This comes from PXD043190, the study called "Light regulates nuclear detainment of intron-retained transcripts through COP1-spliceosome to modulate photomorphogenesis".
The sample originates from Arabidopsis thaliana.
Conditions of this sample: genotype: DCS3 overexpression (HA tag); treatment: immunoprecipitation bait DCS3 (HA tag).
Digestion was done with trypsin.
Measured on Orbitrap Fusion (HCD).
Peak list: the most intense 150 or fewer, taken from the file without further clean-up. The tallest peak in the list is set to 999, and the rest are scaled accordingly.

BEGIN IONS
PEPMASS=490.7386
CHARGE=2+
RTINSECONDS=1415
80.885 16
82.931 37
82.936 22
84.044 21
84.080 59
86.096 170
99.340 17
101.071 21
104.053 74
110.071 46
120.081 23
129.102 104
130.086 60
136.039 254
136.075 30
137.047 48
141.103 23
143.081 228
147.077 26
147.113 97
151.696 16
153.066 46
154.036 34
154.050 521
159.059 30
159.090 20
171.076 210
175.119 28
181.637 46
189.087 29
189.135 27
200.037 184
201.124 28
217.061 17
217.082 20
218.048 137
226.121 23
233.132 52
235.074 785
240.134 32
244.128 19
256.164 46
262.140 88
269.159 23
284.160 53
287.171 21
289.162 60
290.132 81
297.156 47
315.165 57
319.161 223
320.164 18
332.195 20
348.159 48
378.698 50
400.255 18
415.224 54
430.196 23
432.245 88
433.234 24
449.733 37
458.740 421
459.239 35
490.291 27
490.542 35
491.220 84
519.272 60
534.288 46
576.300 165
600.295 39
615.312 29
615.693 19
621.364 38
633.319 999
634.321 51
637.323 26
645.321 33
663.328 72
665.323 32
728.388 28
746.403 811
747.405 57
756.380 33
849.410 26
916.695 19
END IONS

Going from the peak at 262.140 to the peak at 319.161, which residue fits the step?
With a residue mass of 57.021, glycine (G) matches the gap of 57.021.

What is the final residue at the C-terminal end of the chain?
The residue is lysine (K).

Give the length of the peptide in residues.
Residue count: 10.

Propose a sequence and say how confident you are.
SM[+15.9949]IGGSLGDK
Posterior probability: 0.99

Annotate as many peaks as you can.
147.113 y1, 262.140 y2, 319.161 y3, 432.245 y4, 519.272 y5, 576.300 y6, 633.319 y7, 746.403 y8, 235.074 b2, 348.159 b3, 129.102 y1-H2O, 130.086 y1-NH3, 244.128 y2-H2O, 615.312 y7-H2O, 728.388 y8-H2O, 171.076 b2-CH4SO, 217.061 b2-H2O, 284.160 b3-CH4SO, 458.740 p-CH4SO++, 201.124 int. SL, 315.165 int. IGGS, 84.080 immonium K-NH3, 86.096 immonium L/I, 104.053 immonium M, 320.164 y3 13C, 459.239 p-CH4SO++ 13C, 634.321 y7 13C, 747.405 y8 13C

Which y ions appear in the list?
y1, y2, y3, y4, y5, y6, y7 and y8.

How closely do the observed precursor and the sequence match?
The m/z calculates to 490.7395, so the error is -1.8 ppm.

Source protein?
26S proteasome non-ATPase regulatory subunit 12 homolog A (RPN5A, Q9FIB6), residues 323 to 332 (shared; other genes: 2).

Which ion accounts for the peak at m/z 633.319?
You are looking at y7 at m/z 633.319, which corresponds to the last 7 residues (GGSLGDK), charge 1+.